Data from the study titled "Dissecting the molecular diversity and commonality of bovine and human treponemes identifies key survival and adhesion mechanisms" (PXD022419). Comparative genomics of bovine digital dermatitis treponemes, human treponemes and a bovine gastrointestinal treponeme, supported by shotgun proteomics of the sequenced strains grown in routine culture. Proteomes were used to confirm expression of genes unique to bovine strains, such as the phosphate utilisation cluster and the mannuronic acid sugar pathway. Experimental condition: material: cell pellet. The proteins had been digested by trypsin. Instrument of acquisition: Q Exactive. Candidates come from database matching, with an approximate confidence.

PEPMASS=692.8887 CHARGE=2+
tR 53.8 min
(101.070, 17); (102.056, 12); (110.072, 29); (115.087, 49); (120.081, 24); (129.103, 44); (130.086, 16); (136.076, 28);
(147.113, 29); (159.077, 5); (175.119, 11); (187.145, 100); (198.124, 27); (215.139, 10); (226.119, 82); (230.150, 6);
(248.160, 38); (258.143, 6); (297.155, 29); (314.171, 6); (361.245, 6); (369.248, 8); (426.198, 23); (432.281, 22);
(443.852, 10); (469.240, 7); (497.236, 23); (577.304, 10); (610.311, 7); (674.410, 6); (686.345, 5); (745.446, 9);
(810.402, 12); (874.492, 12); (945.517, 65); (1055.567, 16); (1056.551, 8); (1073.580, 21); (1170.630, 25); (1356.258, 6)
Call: TIPQAEALEAITK (high, 99%)
Modifications: none | Formula: C61H105N15O21 | Calculated mass: 1383.7609 Da | Error: +1.4 ppm | Precursor neutral mass: 1383.763 Da
Fragment matches: y1 +K = 147.113, y2 +T = 248.160, y3 +I = 361.245, y4 +A = 432.281, y6 +LE = 674.410, y7 +A = 745.446, y8 +E = 874.492, y9 +A = 945.517, y10 +Q = 1073.580, y11 +P = 1170.630, b2 +TI = 215.139, y1-H2O = 129.103, y1-NH3 = 130.086, y2-H2O = 230.150, y10-H2O = 1055.567, y10-NH3 = 1056.551, y11-NH3^2+ = 577.304, a2 = 187.145, PQ-CO internal = 198.124, PQ internal = 226.119, PQA internal = 297.155, EAL internal = 314.171, PQAE internal = 426.198, PQAEA internal = 497.236, Imm-Q = 101.070, Imm-E = 102.056